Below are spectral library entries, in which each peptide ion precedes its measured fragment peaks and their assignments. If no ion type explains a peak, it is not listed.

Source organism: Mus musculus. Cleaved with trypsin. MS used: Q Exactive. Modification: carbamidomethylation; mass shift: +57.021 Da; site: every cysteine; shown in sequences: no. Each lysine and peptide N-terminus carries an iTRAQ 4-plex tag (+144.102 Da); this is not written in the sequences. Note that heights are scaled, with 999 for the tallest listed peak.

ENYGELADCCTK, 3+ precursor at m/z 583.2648
```text
102.0550, 54 <immonium E>
133.0430, 149 <immonium C(cam)>
136.0760, 85 <immonium Y>
145.1080, 162 <intact tag>
159.0760, 36 <int GE-CO>
187.0710, 75 <int GE>
246.1560, 43 <a1>
274.1520, 99 <b1>
276.0640, 54 <int DC>
291.2150, 440 <y1>
300.1550, 39 <int GEL>
374.2530, 45 <y2-H2O>
388.1950, 177 <b2>
392.2620, 421 <y2>
523.2630, 183 <a3>
535.2650, 35 <y3-NH3>
551.2580, 229 <b3>
552.2950, 315 <y3>
608.2800, 331 <b4>
709.3280, 169 <a5>
712.3250, 227 <y4>
737.3220, 999 <b5>
827.3510, 193 <y5>
850.4070, 179 <b6>
898.3880, 93 <y6>
1036.4700, 38 <b8>
```
Conf.: 0.99

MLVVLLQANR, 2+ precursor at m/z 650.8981
```text
101.0710, 92 <immonium Q>
145.1080, 529 <intact tag>
158.0920, 148 <y1-NH3>
175.1190, 868 <y1>
213.1600, 134 <int LV>
227.1750, 78 <int LL>
242.1490, 100 <int LQ>
248.1540, 229 <a1>
272.1350, 98 <y2-NH3>
276.1500, 461 <b1>
312.2280, 108 <int LVV>
355.2340, 86 <int LLQ>
360.1980, 113 <y3>
389.2340, 465 <b2>
460.3080, 173 <a3>
471.2320, 118 <y4-NH3>
488.2560, 167 <y4>
488.3020, 593 <b3>
584.3150, 120 <y5-NH3>
587.3710, 395 <b4>
601.3390, 323 <y5>
697.3970, 80 <y6-NH3>
700.4540, 223 <b5>
714.4260, 565 <y6>
813.4930, 999 <y7>
912.5610, 740 <y8>
1025.6470, 782 <y9>
```
Conf.: 0.99

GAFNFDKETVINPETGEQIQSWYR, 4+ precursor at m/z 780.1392
```text
101.0710, 110 <immonium Q>
102.0550, 92 <immonium E>
120.0810, 157 <immonium F>
136.0760, 208 <immonium Y>
145.1090, 175 <intact tag>
159.0770, 119 <int TG>
159.0920, 248 <immonium W>
175.1190, 425 <y1>
187.0710, 142 <int GE>
199.1080, 262 <int PE-CO>
212.1030, 100 <int NP>
227.1030, 339 <int PE>
228.1340, 81 <int IN>
242.1500, 81 <int QI>
273.1680, 168 <b2>
288.1190, 93 <int ETG>
310.1400, 129 <int PET-H2O>
315.1300, 85 <int GEQ>
321.1550, 181 <y2-NH3>
328.1500, 133 <int PET>
338.1820, 245 <y2>
392.2410, 110 <a3>
420.2360, 192 <b3>
524.2610, 176 <y3>
534.2800, 288 <b4>
534.7900, 185 <b7++>
599.3110, 451 <b8++>
611.2940, 555 <y4>
640.8300, 768 <b9-H2O++>
649.8350, 999 <b9++>
681.3510, 105 <b5>
690.3640, 448 <b10-H2O++>
699.3700, 980 <b10++>
721.3420, 104 <y5-H2O>
722.3270, 165 <y5-NH3>
739.3520, 761 <y5>
755.9110, 427 <b11++>
796.3740, 359 <b6>
804.4220, 97 <b12-NH3++>
812.9330, 748 <b12++>
852.4370, 471 <y6>
963.4700, 151 <y7-NH3>
980.4950, 366 <y7>
1109.5389, 118 <y8>
1166.5590, 311 <y9>
1267.6060, 370 <y10>
```
Conf.: 0.99